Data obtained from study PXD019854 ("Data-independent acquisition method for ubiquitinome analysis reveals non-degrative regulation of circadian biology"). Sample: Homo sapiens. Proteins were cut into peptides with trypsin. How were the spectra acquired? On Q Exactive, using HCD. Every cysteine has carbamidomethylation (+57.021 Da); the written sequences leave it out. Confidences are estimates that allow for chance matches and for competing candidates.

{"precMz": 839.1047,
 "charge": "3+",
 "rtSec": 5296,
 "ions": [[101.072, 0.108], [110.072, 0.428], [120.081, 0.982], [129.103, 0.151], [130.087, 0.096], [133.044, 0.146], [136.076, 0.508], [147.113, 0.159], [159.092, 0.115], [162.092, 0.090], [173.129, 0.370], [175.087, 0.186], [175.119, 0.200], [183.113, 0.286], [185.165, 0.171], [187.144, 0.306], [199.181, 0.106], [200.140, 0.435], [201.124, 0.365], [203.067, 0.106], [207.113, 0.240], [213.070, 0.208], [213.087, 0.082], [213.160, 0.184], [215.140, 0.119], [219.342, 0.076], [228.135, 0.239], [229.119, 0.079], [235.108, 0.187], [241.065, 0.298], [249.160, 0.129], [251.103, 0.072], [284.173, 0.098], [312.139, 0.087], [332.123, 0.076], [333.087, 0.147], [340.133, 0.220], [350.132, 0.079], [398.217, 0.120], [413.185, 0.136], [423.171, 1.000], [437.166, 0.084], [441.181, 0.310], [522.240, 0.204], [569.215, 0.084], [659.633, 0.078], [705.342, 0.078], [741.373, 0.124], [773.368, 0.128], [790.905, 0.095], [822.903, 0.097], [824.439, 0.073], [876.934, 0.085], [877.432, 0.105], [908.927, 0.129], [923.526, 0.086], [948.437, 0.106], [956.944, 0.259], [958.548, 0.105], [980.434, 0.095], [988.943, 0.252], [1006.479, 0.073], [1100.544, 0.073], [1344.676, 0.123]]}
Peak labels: 147.11 y1 +K | 284.17 y2 +H | 398.22 y3 +N | 958.55 y17 2+ | 235.11 b2 +FS | 350.13 b3 +D | 437.17 b4 +S | 129.10 y1-H2O | 130.09 y1-NH3 | 332.12 b3-H2O | 822.90 b14-H2O 2+ | 207.11 a2 | 110.07 imm H | 120.08 imm F | 136.08 imm Y
Peptide matches:
1. FSDSYASVIK(+114.04)ALEHSALAINHK: probable
Molecular formula: C112H175N31O35; Mass error: +2.2 ppm; Matched intensity: 28%; Bonds covered: 7 of 21; Organism: Homo sapiens; Observed mass: 2514.292 Da; Order not fixed by the main ion series: F1-S2, A6-I19